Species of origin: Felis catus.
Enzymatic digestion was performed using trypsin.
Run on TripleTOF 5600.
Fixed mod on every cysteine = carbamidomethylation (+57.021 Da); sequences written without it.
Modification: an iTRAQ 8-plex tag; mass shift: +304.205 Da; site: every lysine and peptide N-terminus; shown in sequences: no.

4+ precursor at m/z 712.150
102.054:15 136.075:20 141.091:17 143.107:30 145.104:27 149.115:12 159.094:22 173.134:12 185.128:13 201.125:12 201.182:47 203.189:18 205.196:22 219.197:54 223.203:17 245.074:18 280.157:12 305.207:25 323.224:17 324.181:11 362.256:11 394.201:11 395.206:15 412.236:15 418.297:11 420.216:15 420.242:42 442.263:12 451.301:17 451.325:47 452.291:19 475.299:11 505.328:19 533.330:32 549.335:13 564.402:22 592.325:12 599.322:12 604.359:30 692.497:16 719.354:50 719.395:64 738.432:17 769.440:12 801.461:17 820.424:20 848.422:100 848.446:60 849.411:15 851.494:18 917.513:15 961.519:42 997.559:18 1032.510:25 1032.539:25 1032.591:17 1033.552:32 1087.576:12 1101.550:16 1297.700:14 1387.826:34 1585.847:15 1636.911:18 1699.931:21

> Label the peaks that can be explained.
y1+ +K at 451.325 | y2+ +L at 564.402 | y6+ at 1387.826 | y8++ +DV at 801.461 | b1+ +D at 420.242 | b2+ +L at 533.330 | b3+ +A at 604.359 | b4+ +D at 719.395 | b5+ +E at 848.422 | b6+ +L at 961.519 | b7+ +A at 1032.539 | a2+ at 505.328 | imm. E at 102.054

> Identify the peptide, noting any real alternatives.
DLADELALVDVM[Oxidation]EDKLK (prob. 99%)

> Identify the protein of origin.
L-lactate dehydrogenase (LDHA, A0ABI7YCM0), residues 72 to 88.

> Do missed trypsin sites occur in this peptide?
The enzyme failed to cut after K15, giving a count of 1.